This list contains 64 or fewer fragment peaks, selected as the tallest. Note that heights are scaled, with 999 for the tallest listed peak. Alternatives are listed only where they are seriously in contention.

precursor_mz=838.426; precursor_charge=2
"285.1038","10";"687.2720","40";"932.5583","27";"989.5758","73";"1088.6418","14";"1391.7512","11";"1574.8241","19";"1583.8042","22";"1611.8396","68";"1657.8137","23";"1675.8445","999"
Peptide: M(ox)HSSEVGPFVSK(hib)IR
Estimated probability: 0.35
Lower-ranked matches: none close
Fragment matches:
y(7): 932.5583
y(8): 989.5758
y(9): 1088.6418
y(12): 1391.7512
b(2): 285.1038
b(6): 687.2720
precursor: 1675.8445

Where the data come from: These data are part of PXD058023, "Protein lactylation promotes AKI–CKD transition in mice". organism=Mus musculus. Recorded for this sample: material: kidney. The digestion used trypsin. Acquisition was done on timsTOF Pro. Where isotope peaks gave a fragment's charge, it was converted to its singly charged m/z.